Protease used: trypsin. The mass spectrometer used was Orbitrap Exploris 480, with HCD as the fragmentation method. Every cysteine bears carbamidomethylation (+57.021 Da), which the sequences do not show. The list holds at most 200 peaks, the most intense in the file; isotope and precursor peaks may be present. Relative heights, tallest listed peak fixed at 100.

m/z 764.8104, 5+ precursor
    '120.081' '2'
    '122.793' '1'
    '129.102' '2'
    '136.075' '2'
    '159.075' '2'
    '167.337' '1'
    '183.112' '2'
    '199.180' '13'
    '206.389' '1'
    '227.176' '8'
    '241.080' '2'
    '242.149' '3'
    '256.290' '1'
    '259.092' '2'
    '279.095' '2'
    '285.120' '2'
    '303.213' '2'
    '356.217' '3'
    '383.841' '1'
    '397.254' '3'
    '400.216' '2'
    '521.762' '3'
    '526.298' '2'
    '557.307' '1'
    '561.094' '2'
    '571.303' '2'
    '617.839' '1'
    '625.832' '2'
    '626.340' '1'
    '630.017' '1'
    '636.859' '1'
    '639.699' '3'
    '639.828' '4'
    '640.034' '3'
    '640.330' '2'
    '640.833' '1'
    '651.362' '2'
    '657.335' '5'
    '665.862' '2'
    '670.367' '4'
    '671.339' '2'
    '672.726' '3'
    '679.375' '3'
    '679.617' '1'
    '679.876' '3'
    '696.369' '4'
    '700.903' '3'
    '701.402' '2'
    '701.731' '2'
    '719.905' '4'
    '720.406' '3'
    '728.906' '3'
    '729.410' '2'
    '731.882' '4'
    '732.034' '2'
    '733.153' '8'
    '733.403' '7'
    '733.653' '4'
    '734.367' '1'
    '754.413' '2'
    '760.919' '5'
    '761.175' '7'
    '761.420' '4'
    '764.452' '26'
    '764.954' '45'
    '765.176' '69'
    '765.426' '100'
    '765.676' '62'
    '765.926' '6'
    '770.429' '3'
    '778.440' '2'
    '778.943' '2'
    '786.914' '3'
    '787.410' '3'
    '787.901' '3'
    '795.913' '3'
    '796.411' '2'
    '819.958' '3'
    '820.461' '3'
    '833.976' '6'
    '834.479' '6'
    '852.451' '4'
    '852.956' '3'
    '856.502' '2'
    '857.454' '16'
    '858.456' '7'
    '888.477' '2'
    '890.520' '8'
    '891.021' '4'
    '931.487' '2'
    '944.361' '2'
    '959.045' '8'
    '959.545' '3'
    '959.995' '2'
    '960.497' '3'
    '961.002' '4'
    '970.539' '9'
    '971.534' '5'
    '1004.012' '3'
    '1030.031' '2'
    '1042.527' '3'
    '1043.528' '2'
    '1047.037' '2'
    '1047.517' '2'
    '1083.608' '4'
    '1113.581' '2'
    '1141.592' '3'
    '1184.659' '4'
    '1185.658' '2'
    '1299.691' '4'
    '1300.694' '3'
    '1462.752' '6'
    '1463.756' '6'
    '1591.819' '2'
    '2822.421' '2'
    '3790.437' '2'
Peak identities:
120.08: imm F
129.10: y1-H2O
136.08: imm Y
159.08: int. AS
199.18: a2
227.18: b2
241.08: int. EE-H2O
242.15: int. LQ
259.09: int. EE
279.10: int. YD
356.22: b3
397.25: y3
400.22: int. SALQ
526.30: y4
657.34: y5
670.37: b12-H2O²⁺
679.38: b12²⁺
679.88: b12²⁺ M+1
719.91: b13-H2O²⁺
720.41: b13-H2O²⁺ M+1
728.91: b13²⁺
729.41: b13²⁺ M+1
731.88: y12²⁺
770.43: y6
778.44: b14²⁺
778.94: b14²⁺ M+1
786.91: y13-H2O²⁺
787.41: y13-NH3²⁺
795.91: y13²⁺
796.41: y13²⁺ M+1
819.96: b15-H2O²⁺
820.46: b15-H2O²⁺ M+1
852.45: y14²⁺
852.96: y14²⁺ M+1
857.45: y7
858.46: y7 M+1
931.49: y16²⁺
960.00: y17²⁺
960.50: y17²⁺ M+1
961.00: y17²⁺ M+2
970.54: y8
1047.04: y19²⁺
1083.61: y9
1184.66: y10
1185.66: y10 M+1
1299.69: y11
1300.69: y11 M+1
1462.75: y12
1463.76: y12 M+1
Hits:
1. LLEEQGIFLRASVVTASSGSALQYDTLISLMEHLK (confidence 99%)
Mods: none | Monoisotopic mass: 3819.0128 Da | Precursor error: +0.7 ppm | Matched intensity: 27% | Cleavages seen: 20 of 34 | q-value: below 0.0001 | Precursor neutral mass: 3819.016 Da | Stretches of unproven order: E4-S12, T15-A16, S20-A21, H33-K35